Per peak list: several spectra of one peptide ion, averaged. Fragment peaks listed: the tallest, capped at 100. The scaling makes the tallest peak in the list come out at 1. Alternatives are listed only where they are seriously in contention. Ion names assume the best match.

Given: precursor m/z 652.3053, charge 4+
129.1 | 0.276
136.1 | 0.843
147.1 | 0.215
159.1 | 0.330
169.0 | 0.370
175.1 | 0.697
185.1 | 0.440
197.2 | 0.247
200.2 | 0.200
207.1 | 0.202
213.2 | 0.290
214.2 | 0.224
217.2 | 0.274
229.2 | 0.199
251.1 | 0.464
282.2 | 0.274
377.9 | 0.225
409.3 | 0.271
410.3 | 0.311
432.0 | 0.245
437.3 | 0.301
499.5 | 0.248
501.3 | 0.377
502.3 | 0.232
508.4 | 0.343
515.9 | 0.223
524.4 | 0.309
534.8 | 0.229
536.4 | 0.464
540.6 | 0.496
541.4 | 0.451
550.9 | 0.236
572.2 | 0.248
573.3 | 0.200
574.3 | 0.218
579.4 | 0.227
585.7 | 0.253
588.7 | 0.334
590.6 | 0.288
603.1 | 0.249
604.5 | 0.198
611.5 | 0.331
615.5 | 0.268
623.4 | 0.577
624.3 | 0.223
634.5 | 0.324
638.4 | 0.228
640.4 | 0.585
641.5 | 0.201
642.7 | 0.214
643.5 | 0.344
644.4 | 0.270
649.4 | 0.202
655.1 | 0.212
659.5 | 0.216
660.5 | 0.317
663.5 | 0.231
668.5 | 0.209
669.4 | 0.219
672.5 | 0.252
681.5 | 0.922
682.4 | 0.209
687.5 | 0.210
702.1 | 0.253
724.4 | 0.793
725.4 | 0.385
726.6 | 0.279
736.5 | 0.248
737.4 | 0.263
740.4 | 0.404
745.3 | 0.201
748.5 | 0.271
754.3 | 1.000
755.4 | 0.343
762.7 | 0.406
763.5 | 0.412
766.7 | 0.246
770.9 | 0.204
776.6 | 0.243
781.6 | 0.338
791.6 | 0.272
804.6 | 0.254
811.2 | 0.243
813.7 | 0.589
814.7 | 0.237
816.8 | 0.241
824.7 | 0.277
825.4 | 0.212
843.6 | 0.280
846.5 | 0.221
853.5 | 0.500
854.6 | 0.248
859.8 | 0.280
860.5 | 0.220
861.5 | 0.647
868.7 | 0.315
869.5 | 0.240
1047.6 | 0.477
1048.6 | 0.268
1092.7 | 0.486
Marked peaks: 175.1: y1 +R, 437.3: y3 +FD, 623.4: y4 +W, 724.4: y5 +T, 861.5: y6 +H, 1047.6: y7 +W, 681.5: y11 2+, 762.7: y12 2+ +Y, 813.7: y13 2+ +T, 282.2: b3 +SGH, 410.3: b4 +Q, 640.4: b6 +MV, 754.3: b7 +N, 377.9: b7 2+, 853.5: b8 +V, 737.4: b7-NH3, 825.4: a8, 136.1: imm Y, 159.1: imm W, 624.3: y4 13C, 641.5: b6 13C, 725.4: y5 13C, 755.4: b7 13C, 854.6: b8 13C, 1048.6: y7 13C
Best match: SGHQMVNVQTYGSGLWHTWFDR
ID confidence: secure
Molecular formula: C117H164N34O33S
Intensity explained: 36%
Backbone bonds with an ion: 14 of 21

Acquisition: Sample origin: Zea mays. Fragmentation was done with HCD. Fragment masses are of low resolution, good to about 0.5 m/z.